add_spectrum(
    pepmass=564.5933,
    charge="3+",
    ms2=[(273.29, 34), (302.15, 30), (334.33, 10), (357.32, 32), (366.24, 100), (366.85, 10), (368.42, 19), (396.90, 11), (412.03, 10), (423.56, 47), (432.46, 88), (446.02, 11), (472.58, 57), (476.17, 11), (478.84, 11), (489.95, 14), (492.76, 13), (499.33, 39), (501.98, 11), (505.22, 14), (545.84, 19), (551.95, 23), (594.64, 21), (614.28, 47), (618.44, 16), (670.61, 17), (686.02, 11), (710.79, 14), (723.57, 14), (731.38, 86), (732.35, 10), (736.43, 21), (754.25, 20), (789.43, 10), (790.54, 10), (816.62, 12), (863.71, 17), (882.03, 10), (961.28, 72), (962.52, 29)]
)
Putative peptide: NAS[+79.9663]LRNPGAPASPGM[+15.9949]R
How sure: 0.99
PTMs: phosphorylation on S3 and oxidation on M15; Chemical formula: C65H111N24O25PS; Calculated mass: 1690.7611 Da; Precursor mass error: -1.8 ppm; Bonds covered: 9 of 15; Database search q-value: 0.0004
Explained peaks:
y7++	366.24
b8-H3PO4++	396.90
b9-H3PO4++	432.46
b8++	446.02
y4+	476.17
y10++	478.84
y12++	614.28
y13++	670.61
b14++	686.02
y7+	731.38
y7+ isotope	732.35
b6+	736.43
y14++	754.25
y15++	789.43
b9+	961.28

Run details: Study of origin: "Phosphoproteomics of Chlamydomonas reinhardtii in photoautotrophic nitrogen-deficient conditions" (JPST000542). The study asks which phosphorylation events depend on the kinase TAR1 in Chlamydomonas reinhardtii under photoautotrophic nitrogen-deficient conditions with air containing 5% CO2. Wild type, the tar1-1 mutant and a third line (C1, probably a complemented line) were sampled at 0, 0.5 and 6 h, with four replicates each, for phosphoproteomics. Sample conditions: organism: Chlamydomonas reinhardtii; material: cells; genotype: wild type; medium: photoautotrophic, nitrogen-deficient, air with 5% CO2. Proteolytic enzyme: trypsin. Instrument = LTQ Orbitrap. Fragment m/z values are accurate only to about 0.5.